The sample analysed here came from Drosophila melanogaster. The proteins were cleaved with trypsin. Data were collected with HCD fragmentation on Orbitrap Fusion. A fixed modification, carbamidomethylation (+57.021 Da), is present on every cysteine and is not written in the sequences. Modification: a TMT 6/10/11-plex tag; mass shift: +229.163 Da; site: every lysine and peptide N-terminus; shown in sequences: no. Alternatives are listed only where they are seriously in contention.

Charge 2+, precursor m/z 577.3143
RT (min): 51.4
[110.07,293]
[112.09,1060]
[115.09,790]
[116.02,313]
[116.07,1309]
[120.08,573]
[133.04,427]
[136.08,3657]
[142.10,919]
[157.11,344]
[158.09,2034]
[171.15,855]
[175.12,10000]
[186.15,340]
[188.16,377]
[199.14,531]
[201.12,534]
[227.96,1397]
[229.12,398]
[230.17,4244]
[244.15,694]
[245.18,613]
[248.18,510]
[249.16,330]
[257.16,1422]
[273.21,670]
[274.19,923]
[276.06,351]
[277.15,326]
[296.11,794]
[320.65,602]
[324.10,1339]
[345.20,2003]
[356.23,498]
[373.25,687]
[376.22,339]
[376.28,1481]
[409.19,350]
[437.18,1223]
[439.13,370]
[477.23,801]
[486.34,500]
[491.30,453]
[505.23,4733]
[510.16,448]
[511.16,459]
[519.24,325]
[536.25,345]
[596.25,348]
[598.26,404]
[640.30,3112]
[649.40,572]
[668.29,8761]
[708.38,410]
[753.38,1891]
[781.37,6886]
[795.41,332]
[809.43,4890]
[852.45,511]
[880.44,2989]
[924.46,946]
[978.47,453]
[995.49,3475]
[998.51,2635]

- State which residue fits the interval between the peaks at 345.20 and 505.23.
  They sit 160.03 apart, and that matches cysteine (C) with carbamidomethylation (residue mass 160.03).

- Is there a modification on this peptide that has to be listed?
  No modifications to list.

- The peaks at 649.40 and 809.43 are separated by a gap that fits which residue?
  Taking the difference yields 160.03, in agreement with cysteine (C) with carbamidomethylation, residue mass 160.03.

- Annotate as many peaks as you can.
  175.12 y1; 274.19 y2; 373.25 y3; 486.34 y4; 649.40 y5; 809.43 y6; 345.20 b1; 505.23 b2; 668.29 b3; 781.37 b4; 880.44 b5; 157.11 y1-H2O; 158.09 y1-NH3; 257.16 y2-NH3; 356.23 y3-NH3; 477.23 a2; 640.30 a3; 753.38 a4; 852.45 a5; 171.15 internal VV-CO; 199.14 internal VV; 249.16 internal YI-CO; 277.15 internal YI; 296.11 internal CY-CO; 324.10 internal CY; 376.22 internal YIV; 437.18 internal CYI; 536.25 internal CYIV; 112.09 imm R-NH3; 133.04 imm C(cam); 136.08 imm Y; 230.17 intact tag

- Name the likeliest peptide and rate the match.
  - DCYIVVR (prob. 99%)

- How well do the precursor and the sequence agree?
  Against the calculated m/z of 577.3155, the error is -2.1 ppm.